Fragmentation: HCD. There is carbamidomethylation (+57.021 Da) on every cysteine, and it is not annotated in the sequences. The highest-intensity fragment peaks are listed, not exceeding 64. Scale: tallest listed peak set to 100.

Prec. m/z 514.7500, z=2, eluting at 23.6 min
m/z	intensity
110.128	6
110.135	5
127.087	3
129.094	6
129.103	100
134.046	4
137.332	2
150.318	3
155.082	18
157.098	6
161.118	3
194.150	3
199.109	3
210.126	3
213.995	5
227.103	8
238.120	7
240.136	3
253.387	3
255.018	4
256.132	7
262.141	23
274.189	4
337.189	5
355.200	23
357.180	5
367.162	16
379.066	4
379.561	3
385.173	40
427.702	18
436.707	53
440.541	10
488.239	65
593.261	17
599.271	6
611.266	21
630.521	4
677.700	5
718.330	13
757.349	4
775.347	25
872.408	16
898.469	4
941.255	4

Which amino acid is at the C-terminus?
Aspartate, written D.

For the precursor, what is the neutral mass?
1027.485 Da, where the mass equals 2 times (m/z − 1.00728).

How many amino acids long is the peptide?
Length: 10 residues.

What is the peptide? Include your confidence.
GVPGTEPEKD
Match probability: 0.99
Also possible: none in contention

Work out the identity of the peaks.
127.09 = int. PG-CO; 129.10 = a2; 134.05 = y1; 155.08 = int. PG; 157.10 = b2; 199.11 = int. EP-CO; 227.10 = int. EP; 238.12 = int. PGT-H2O; 256.13 = int. PGT; 262.14 = y2; 337.19 = int. PEK-H2O; 355.20 = int. PEK; 385.17 = int. PGTE; 427.70 = y8-H2O++; 436.71 = y8++; 488.24 = y4; 599.27 = y5-H2O; 611.27 = int. PGTEPE; 718.33 = y6; 775.35 = y7; 872.41 = y8